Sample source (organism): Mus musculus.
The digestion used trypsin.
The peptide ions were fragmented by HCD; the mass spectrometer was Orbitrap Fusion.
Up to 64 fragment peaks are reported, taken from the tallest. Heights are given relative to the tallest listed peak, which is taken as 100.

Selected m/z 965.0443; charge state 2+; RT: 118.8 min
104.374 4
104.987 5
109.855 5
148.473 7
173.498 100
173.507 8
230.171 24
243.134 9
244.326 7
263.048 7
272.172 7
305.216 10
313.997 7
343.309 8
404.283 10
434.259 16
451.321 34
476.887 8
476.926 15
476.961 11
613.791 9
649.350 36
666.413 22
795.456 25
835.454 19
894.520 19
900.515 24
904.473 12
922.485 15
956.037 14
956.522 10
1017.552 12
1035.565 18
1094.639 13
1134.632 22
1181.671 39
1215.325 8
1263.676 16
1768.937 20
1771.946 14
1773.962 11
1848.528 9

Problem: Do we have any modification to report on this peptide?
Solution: Yes, this peptide has a TMTpro tag on the N-terminus and a TMTpro tag on K12.

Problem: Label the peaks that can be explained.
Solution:
| m/z | ion |
|---|---|
| 305.216 | intact tag |
| 434.259 | b1 |
| 451.321 | y1 |
| 649.350 | b3 |
| 666.413 | y3 |
| 795.456 | y4 |
| 835.454 | b5 |
| 894.520 | y5 |
| 904.473 | b6-H2O |
| 922.485 | b6 |
| 956.037 | p-H2O²⁺ |
| 956.522 | p-NH3²⁺ |
| 1017.552 | b7-H2O |
| 1035.565 | b7 |
| 1094.639 | y7 |
| 1134.632 | b8 |
| 1181.671 | y8 |
| 1263.676 | b9 |

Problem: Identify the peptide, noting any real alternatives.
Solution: {"(+304.21)-ENTVSSLVESQK(+304.21)": "99%"}

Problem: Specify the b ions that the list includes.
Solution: b1, b3, b5, b6, b7, b8 and b9.

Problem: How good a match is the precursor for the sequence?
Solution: Taking 965.0429 as the calculated m/z, the error equals +1.5 ppm.